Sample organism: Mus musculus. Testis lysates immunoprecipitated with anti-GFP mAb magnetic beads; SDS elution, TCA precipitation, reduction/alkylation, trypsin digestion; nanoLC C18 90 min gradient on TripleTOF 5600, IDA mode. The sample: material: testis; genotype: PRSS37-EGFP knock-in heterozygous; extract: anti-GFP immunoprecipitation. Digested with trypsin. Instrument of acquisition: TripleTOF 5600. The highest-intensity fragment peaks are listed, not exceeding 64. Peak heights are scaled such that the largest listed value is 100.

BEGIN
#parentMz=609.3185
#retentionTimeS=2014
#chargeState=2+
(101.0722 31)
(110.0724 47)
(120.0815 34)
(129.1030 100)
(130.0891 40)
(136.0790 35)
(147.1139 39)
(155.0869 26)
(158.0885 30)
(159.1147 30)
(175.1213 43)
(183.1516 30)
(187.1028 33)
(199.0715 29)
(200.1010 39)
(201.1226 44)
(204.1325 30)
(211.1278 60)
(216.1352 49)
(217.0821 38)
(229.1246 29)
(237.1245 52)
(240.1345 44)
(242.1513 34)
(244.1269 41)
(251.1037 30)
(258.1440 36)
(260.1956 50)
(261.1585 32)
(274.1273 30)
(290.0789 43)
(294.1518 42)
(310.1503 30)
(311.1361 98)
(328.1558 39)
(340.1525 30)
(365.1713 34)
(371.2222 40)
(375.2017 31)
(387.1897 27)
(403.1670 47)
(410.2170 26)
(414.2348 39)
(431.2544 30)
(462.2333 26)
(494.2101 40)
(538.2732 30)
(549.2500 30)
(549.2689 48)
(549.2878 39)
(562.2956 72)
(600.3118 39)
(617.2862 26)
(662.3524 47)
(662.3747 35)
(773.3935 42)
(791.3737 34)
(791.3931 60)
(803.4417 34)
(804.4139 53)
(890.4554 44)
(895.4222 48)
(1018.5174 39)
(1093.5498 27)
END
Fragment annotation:
101.0722: a1
129.1030: y1-H2O
147.1139: y1
200.1010: b2
260.1956: y2
310.1503: b3-H2O
311.1361: b3-NH3
328.1558: b3
371.2222: y3-H2O
387.1897: y6-H2O^2
549.2689: y4
600.3118: p-H2O^2
662.3524: y5
773.3935: y6-H2O
791.3931: y6
890.4554: y7
1018.5174: y8
Proposed sequence: QAQVEIC(+57.02)ELK [very high, 99%]
Formula: C51H88N14O18S
Calculated mass: 1216.6122 Da
Protein: Golgb1 protein (Golgb1, B2RWW2)
Observed mass: 1216.622 Da
Stretches of unproven order: Q1-A2, C7-E8